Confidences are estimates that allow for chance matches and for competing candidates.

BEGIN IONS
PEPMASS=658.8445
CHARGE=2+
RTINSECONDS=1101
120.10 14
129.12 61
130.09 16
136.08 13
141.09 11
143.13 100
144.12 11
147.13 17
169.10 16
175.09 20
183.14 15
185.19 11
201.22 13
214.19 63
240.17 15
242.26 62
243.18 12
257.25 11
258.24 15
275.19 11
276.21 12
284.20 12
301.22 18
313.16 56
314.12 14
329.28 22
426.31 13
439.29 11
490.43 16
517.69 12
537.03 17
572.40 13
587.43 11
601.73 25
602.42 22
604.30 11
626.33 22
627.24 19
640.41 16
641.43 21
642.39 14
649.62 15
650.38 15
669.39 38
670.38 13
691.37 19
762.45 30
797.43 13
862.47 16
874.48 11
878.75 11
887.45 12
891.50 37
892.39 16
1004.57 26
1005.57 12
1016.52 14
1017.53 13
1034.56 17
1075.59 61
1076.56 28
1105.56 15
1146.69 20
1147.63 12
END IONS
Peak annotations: 147.13 y1 | 275.19 y2 | 490.43 y4 | 604.30 y5 | 691.37 y6 | 762.45 y7 | 891.50 y8 | 1004.57 y9 | 1075.59 y10 | 1146.69 y11 | 242.26 b2 | 313.16 b3 | 426.31 b4 | 626.33 b6 | 129.12 y1-H2O | 257.25 y2-H2O | 258.24 y2-NH3 | 874.48 y8-NH3 | 143.13 a1 | 214.19 a2 | 892.39 y8 13C | 1005.57 y9 13C | 1076.56 y10 13C | 1147.63 y11 13C
Peptide: (cam)-IAALEASNSQQK [70%]
Neutral mass: 1315.674 Da

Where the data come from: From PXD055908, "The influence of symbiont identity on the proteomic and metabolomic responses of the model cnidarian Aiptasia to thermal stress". The sample was taken from Exaiptasia diaphana. Recorded for this sample: material: host tissue fraction (symbionts removed). Peptides were generated by digestion with trypsin. The spectra come from Orbitrap Fusion Lumos, and fragmentation was by HCD. The fragment scans are low resolution (about ±0.5 m/z).